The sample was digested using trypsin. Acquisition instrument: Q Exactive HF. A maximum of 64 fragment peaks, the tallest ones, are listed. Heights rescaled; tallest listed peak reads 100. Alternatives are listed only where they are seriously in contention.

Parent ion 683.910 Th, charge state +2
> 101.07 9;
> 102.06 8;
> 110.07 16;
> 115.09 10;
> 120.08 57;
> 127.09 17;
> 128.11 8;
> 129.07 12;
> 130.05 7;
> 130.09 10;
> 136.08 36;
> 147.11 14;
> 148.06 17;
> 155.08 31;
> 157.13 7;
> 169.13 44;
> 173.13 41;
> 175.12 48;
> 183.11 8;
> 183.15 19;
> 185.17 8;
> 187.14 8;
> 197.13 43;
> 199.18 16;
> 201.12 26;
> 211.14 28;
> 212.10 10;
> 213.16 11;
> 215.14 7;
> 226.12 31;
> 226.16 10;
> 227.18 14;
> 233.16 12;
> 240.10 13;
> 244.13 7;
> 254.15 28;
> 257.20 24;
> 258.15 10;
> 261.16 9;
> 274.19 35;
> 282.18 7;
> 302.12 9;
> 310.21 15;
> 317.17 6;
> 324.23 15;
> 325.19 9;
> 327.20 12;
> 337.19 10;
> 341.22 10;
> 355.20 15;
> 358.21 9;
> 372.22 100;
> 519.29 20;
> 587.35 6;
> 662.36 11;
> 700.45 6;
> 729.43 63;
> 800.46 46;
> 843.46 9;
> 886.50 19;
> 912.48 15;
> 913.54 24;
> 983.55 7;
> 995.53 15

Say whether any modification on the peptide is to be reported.
None to report.

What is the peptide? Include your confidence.
VTGPVIAPLFPQK
Assignment confidence: firm, 99%
Close rivals: none found

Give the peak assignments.
101.07 is imm Q | 120.08 is imm F | 130.09 is y1-NH3 | 147.11 is y1 | 173.13 is a2 | 183.11 is b2-H2O | 201.12 is b2 | 254.15 is int GPV | 258.15 is b3 | 282.18 is int IAP | 310.21 is int PVI | 327.20 is a4 | 337.19 is b4-H2O | 355.20 is b4 | 358.21 is int PLF | 372.22 is y3 | 519.29 is y4 | 729.43 is y6 | 800.46 is y7

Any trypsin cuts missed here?
No site was missed.

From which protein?
U5 small nuclear ribonucleoprotein 200 kDa helicase (Snrnp200, Q6P4T2), residues 2047 to 2059.

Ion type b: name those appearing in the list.
b2, b3 and b4.

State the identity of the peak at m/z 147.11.
The identity of the m/z 147.11 peak is y1: the last residue (K), charge 1+.